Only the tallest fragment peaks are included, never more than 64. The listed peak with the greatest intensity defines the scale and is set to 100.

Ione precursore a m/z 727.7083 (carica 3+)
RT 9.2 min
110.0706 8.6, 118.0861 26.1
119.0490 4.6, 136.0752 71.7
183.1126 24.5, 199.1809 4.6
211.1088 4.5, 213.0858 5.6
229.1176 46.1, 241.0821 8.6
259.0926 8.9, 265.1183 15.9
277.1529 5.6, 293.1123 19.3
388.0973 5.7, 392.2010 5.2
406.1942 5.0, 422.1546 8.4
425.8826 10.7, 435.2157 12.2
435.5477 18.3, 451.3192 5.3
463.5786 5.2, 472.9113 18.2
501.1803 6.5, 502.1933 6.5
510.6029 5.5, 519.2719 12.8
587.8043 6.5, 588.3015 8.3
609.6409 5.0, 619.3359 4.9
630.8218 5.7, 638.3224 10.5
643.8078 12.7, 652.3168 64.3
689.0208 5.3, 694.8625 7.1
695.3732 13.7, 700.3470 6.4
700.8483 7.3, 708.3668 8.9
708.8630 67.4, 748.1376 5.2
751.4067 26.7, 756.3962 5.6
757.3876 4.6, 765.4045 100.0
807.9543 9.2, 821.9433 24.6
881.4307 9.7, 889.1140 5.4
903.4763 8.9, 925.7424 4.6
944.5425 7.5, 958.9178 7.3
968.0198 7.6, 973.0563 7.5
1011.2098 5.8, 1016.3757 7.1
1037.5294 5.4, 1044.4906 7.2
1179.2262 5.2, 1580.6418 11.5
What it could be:
1. (+304.21)-NAEFDRHELLIYEEV (confidence 99%)
Formula: C92[13C]7H150N22[15N]2O31
Monoisotopic mass: 2180.1074 Da
Share of listed intensity explained: 65%
Bonds covered: 10 of 14
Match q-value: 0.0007
Source protein: MAGUK p55 subfamily member 2 (MPP2, Q14168)
Cleavage: one end was not made by the enzyme
Order not fixed by the main ion series: N1-E3, E8-L9
Fragment ions: 765.4045 is y6; 136.0752 is Imm-Y; 708.8630 is b9++; 652.3168 is y5; 229.1176 is y2-H2O; 118.0861 is y1; 821.9433 is b11++; 293.1123 is internal YE; 265.1183 is internal YE-CO; 519.2719 is b6++; 643.8078 is b8-NH3++; 881.4307 is b5; 259.0926 is internal EE; 903.4763 is b12++; 708.3668 is y11++; 110.0706 is Imm-H; 241.0821 is internal EE-H2O; 422.1546 is internal YEE; 588.3015 is b7++ M+1; 700.8483 is b9-NH3++ M+1; 587.8043 is b7++; 700.3470 is b9-NH3++; 277.1529 is internal IY; 756.3962 is b10-H2O++; 1037.5294 is b6; 406.1942 is internal IYE; 619.3359 is b3

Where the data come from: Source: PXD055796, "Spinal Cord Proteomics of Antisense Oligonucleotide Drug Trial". This one is from Homo sapiens. Sample details: run type: fraction series; material: spinal cord tissue; extract: high-pH reversed-phase peptide fraction; fraction: 43. Proteolytic enzyme: trypsin. Fragmentation was carried out by HCD, with Orbitrap Astral as the instrument.